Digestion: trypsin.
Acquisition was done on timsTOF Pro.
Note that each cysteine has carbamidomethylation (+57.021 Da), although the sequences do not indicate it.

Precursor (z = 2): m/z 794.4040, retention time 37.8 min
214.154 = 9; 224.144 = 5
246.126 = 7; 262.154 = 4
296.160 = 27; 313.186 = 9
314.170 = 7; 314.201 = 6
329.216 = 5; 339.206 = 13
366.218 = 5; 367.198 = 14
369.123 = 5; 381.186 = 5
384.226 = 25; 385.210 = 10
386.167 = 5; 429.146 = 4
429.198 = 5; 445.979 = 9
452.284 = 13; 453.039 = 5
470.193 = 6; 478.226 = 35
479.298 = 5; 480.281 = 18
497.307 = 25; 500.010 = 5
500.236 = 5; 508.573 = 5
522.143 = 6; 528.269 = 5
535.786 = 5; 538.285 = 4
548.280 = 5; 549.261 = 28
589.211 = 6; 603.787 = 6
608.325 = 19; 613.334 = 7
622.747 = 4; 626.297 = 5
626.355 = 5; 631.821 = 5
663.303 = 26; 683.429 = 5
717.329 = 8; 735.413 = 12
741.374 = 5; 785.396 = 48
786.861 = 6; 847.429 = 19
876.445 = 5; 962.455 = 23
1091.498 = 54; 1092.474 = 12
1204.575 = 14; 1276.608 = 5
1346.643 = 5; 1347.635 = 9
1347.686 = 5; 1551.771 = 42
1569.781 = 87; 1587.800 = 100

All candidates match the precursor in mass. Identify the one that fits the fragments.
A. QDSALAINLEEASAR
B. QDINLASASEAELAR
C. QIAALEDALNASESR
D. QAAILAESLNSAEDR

Choose C, QIAALEDALNASESR.

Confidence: very high
Fragment matches: parent at 1587.800 | y10 at 1091.498 | parent-H2O²⁺ at 785.396 | y4 at 478.226 | y5 at 549.261 | b3-NH3 at 296.160 | y6 at 663.303 | b4 at 384.226 | b5 at 497.307 | y9 at 962.455 | y8 at 847.429 | b5-NH3 at 480.281 | b4-NH3 at 367.198 | y11 at 1204.575 | int AALE at 385.210 | a2 at 214.154 | b3 at 313.186 | int ALE at 314.170 | b7 at 741.374 | y13 at 1346.643 | b4-H2O at 366.218 | b6 at 626.355 | b5-H2O at 479.298 | int ALED at 429.198 | y2 at 262.154